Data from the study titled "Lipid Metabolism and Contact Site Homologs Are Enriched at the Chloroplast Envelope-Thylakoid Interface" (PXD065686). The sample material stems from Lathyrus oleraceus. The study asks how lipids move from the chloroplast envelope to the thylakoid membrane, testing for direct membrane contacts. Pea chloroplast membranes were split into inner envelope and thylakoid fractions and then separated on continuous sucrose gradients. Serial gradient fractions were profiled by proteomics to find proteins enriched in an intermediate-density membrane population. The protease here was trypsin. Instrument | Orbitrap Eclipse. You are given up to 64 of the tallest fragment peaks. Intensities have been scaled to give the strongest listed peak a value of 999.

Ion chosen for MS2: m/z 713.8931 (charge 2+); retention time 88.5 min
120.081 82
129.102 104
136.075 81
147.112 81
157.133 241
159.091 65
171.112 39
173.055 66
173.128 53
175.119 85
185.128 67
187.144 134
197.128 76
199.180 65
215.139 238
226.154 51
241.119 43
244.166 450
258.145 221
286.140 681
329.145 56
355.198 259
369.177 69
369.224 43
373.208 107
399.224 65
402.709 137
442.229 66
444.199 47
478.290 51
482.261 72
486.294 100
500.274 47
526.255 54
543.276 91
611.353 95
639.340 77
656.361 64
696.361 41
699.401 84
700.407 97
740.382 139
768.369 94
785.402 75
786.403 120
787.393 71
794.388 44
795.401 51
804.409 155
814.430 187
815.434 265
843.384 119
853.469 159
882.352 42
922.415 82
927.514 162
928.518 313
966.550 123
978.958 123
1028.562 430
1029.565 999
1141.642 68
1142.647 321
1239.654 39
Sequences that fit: {"ISEGIDNVLLPEK": "fair", "ISEGIDNVLLEPK": "speculative"}
The order of two neighbouring residues is in doubt.
Measured neutral mass: 1425.772 Da
Fragment annotation for the leading candidate: y1 = 147.112 | y3 = 373.208 | y4 = 486.294 | y8 = 927.514 | b5 = 500.274 | y1-18 = 129.102 | y2-18 = 258.145 | y3-18 = 355.198 | b4-18 = 369.177 | b5-18 = 482.261 | a2 = 173.128